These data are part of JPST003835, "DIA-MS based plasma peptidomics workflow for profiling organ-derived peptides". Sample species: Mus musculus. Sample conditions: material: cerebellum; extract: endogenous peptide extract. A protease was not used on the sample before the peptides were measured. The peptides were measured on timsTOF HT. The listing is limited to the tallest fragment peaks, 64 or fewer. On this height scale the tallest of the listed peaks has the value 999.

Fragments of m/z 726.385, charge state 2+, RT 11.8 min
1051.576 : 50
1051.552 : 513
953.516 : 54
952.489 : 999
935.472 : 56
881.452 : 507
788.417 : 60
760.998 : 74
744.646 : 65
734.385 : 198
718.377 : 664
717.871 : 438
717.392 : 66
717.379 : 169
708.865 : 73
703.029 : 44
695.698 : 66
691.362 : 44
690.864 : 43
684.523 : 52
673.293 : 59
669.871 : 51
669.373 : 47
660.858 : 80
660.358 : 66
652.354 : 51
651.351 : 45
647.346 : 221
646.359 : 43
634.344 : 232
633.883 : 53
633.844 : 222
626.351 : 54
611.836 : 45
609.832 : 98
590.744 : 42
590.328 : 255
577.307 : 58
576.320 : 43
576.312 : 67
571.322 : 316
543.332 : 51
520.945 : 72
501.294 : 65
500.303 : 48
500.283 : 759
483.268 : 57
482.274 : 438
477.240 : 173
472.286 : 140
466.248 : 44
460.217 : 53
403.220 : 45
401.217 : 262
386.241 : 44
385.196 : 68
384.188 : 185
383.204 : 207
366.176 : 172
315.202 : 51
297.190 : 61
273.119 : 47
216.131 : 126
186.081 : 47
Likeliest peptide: ANSKVAFSAVRSTN, probability 99%
Modifications: none
Formula: C61H102N20O21
Theoretical neutral mass: 1450.7528 Da
Share of listed intensity explained: 80%
Cleavages seen: 12 of 13
Species: Mus musculus
Precursor neutral mass: 1450.755 Da
Stretches of unproven order: R11-S12
What each peak is:
952.489 → y9
500.283 → b5
718.377 → b7
1051.552 → y10
881.452 → y8
482.274 → b5-H2O
717.871 → parent-NH3^2
571.322 → b6
401.217 → b4
590.328 → y11^2
634.344 → y12^2 M+1
633.844 → y12^2
647.346 → y6
383.204 → b4-H2O
734.385 → y7
384.188 → b4-NH3
477.240 → y4
717.379 → parent-H2O^2
472.286 → a5
609.832 → b12^2
660.858 → b13^2 M+1
576.312 → y5
660.358 → b13^2
297.190 → internal-SKV-H2O
935.472 → y9-NH3
460.217 → y4-NH3
315.202 → internal-SKV
273.119 → b3
651.351 → b13-H2O^2
403.220 → b8^2
386.241 → internal-SKVA
691.362 → y13^2 M+1
690.864 → y13^2